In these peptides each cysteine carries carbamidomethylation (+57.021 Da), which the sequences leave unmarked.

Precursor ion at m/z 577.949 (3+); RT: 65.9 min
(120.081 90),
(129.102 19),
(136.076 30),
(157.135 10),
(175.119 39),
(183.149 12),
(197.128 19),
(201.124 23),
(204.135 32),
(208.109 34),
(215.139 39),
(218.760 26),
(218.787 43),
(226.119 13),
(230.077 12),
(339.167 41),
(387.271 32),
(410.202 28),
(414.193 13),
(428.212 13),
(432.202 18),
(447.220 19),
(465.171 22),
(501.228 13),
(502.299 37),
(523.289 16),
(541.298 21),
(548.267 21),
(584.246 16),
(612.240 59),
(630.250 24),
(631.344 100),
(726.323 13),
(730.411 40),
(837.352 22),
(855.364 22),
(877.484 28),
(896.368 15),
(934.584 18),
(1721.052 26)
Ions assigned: y1 175.119, y3 387.271, y4 502.299, y5 631.344, y6 730.411, y7 877.484, b5 630.250, b7 855.364, b4-H2O 465.171, b5-H2O 612.240, b7-H2O 837.352, internal PQ 226.119, immonium F 120.081
Suggested sequence: ESEHFPQFVEDLVR
Probability: 0.99
PTMs: none | Calculated mass: 1730.8264 Da | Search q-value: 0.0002 | Taxon: Drosophila melanogaster | Neutral mass: 1730.825 Da | Stretches of unproven order: E1-F5, P6-Q7, L12-V13

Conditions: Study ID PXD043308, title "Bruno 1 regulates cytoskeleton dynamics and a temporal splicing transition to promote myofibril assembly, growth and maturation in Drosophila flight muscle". Origin (species): Drosophila melanogaster. Sample details: material: flight muscle. The protein sample was treated with trypsin for digestion. How were the spectra acquired? On Q Exactive HF, using HCD.